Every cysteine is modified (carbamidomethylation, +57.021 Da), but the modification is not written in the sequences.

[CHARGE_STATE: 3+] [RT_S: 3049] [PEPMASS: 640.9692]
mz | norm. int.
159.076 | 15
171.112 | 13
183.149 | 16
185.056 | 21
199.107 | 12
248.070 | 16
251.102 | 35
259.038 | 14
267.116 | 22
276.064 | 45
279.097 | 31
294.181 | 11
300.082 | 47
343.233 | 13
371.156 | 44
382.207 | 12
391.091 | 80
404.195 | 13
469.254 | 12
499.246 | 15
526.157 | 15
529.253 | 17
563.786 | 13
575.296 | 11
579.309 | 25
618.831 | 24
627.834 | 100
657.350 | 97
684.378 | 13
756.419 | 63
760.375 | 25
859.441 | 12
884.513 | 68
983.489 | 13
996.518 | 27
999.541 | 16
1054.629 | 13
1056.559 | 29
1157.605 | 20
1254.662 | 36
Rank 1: DCDYLPTGN(deam)KVPRPCK
Chance of being right: 98%
Chemical formula: C81H129N23O27S2
Backbone bonds with an ion: 11 of 15
Protein: Kininogen (LOC106584303, A0A1S3PBB7)
Organism: Salmo salar
Measured neutral mass: 1919.886 Da
Residues whose order the peaks leave open: D1-C2, P12-R13, P14-K16
What each peak is: 404.195 -> y3 | 657.350 -> y5 | 756.419 -> y6 | 884.513 -> y7 | 999.541 -> y8 | 1056.559 -> y9 | 1157.605 -> y10 | 579.309 -> y10++ | 1254.662 -> y11 | 627.834 -> y11++ | 684.378 -> y12++ | 276.064 -> b2 | 391.091 -> b3 | 618.831 -> y11-H2O++ | 248.070 -> a2 | 159.076 -> int TG | 171.112 -> int PT-CO | 199.107 -> int PT | 251.102 -> int DY-CO | 279.097 -> int DY | 371.156 -> int PTGN(deam)

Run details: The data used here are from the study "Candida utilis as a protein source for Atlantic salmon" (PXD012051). Species sampled: Salmo salar. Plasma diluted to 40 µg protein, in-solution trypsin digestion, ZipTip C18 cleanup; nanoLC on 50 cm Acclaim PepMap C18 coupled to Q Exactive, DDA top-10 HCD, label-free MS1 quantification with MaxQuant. Sample conditions: material: blood plasma. Peptides were produced with trypsin as the protease. Analysis was carried out on Q Exactive.